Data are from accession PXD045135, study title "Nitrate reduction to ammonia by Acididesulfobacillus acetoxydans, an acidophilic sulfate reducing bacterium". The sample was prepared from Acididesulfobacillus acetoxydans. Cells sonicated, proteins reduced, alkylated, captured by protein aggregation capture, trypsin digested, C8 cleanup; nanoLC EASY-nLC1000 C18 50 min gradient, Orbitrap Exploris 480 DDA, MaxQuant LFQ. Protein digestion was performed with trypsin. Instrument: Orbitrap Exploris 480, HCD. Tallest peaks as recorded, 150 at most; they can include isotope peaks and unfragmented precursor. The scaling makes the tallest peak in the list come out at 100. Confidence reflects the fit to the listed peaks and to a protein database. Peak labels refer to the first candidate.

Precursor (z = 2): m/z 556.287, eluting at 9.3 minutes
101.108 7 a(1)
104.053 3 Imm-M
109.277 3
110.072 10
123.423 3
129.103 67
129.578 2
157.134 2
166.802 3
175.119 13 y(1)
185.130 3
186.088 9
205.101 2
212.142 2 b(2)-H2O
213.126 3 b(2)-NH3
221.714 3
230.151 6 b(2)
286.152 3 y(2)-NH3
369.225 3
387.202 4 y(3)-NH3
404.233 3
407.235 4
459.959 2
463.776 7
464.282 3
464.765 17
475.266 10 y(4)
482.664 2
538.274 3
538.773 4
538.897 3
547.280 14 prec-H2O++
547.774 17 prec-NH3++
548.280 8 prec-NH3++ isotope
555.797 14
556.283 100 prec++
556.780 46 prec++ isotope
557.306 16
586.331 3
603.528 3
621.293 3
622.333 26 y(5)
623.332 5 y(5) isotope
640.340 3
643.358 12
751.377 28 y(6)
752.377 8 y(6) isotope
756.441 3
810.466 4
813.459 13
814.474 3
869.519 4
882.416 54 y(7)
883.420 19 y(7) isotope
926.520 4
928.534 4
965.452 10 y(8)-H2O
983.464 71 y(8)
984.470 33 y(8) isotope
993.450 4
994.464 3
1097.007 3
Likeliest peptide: KTMEFATQR
Probability correct: 0.99
Mods: none | Formula: C47H78N14O15S | Monoisotopic mass: 1110.5492 Da | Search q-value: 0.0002 | Protein: Undecaprenyldiphospho-muramoylpentapeptide beta-N-acetylglucosaminyltransferase (DEACI_0885, A0A8S0VVY9) | Residues: 135-143 | Protein's organism: Acididesulfobacillus acetoxydans | Neutral mass: 1110.559 Da
Further peaks fit a co-eluting peptide: ANLGLGAKPDR (2+), giving b(2) 186.088, y(5) 586.331, y(6) 643.358, y(7) 756.441, y(8) 813.459